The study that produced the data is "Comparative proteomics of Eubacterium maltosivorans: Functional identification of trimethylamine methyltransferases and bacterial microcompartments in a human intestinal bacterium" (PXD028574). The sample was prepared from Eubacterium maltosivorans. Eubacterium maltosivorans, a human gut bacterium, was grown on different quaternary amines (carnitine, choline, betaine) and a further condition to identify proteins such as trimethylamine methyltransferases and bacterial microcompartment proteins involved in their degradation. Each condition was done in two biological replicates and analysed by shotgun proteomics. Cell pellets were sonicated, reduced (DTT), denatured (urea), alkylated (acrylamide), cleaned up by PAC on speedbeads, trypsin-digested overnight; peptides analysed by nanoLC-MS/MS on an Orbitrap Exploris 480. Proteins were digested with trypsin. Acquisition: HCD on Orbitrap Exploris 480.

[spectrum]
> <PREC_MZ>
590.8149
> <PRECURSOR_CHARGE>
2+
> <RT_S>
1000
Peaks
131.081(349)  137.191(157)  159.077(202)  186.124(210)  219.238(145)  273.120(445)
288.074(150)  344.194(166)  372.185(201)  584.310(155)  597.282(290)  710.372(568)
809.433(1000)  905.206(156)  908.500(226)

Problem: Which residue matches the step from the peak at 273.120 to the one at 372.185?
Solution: The difference is 99.065, which corresponds to valine (V), residue mass 99.068.

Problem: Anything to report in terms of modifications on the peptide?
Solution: No, none.

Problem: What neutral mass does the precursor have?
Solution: 1179.615 Da, which is the difference m/z − 1.00728 multiplied by 2.

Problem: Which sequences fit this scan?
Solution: SANVVLTGYEK
Estimated confidence: very strong

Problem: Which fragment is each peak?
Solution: 597.282 -> y5, 710.372 -> y6, 809.433 -> y7, 908.500 -> y8, 159.077 -> b2, 273.120 -> b3, 372.185 -> b4, 131.081 -> a2

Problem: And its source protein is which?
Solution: Propanediol utilization microcompartment protein PduA (pduA, A0A4P9C8G1), residues 27 to 37.

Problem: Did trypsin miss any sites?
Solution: Missed cleavages: none.